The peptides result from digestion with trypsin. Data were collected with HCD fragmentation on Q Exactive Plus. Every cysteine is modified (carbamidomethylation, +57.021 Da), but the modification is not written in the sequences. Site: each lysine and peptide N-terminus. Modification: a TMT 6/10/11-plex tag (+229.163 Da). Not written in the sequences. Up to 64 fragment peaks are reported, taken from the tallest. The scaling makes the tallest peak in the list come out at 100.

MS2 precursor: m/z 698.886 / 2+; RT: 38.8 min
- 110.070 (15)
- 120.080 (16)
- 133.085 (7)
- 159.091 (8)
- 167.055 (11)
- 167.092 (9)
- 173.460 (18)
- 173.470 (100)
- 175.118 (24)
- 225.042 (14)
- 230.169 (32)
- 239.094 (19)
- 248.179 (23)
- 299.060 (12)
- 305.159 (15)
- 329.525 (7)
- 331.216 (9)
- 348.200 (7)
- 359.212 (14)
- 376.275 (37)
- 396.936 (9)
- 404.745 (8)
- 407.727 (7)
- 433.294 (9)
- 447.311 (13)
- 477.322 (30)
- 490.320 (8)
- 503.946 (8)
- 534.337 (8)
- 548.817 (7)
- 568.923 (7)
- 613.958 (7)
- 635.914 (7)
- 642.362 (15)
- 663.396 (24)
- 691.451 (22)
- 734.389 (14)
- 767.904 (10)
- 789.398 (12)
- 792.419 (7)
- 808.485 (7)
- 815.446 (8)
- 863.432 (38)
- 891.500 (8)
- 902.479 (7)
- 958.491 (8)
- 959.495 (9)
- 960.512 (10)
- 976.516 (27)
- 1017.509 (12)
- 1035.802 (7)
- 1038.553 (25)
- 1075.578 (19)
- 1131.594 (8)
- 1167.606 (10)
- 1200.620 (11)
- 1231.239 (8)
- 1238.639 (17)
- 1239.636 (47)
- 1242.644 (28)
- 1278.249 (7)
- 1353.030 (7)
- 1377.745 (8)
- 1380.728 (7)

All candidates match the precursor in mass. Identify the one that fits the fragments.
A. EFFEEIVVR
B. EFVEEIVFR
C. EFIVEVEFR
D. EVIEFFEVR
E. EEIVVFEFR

B fits best.

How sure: secure, 99%
Peak assignments:
ion	m/z
imm F	120.080
y1	175.118
tag ion	230.169
y2-NH3	305.159
a1	331.216
b1	359.212
y4	534.337
b4	734.389
y6	792.419
b5	863.432
y7	891.500
b6	976.516
y8	1038.553
b7	1075.578